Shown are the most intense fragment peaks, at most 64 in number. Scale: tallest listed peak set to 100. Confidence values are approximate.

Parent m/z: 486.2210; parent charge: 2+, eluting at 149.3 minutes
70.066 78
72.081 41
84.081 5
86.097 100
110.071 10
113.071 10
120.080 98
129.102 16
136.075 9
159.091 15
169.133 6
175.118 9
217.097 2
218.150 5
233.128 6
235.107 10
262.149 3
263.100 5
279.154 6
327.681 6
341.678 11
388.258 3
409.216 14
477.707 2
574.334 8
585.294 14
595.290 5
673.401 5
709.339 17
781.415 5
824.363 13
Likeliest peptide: FDNWFSR
Match confidence: firm, 99%
Other possibilities: none in contention
PTMs: none
Explained intensity: 36%
Cleavages seen: 6 of 6
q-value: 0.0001
Protein match: Outer membrane lipoprotein Blc (PP_4032, Q88FQ5)
Residues: 106-112
Organism: Pseudomonas putida
Neutral mass: 970.427 Da
Residues the ladder does not order: none
Identified fragments:
70.066 78 ?
72.081 41 ?
84.081 5 ?
86.097 100 ?
110.071 10 ?
113.071 10 ?
120.080 98 Imm-F
129.102 16 ?
136.075 9 ?
159.091 15 Imm-W
169.133 6 ?
175.118 9 y1
217.097 2 ?
218.150 5 ?
233.128 6 ?
235.107 10 a2
262.149 3 y2
263.100 5 b2
279.154 6 ?
327.681 6 ?
341.678 11 ?
388.258 3 ?
409.216 14 y3
477.707 2 precursor-NH3++
574.334 8 ?
585.294 14 ?
595.290 5 y4
673.401 5 ?
709.339 17 y5
781.415 5 ?
824.363 13 y6

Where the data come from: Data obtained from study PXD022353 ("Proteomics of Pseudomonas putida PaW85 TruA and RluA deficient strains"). Origin (species): Pseudomonas putida KT2440. The digestion used trypsin. Instrument of acquisition: LTQ Orbitrap XL.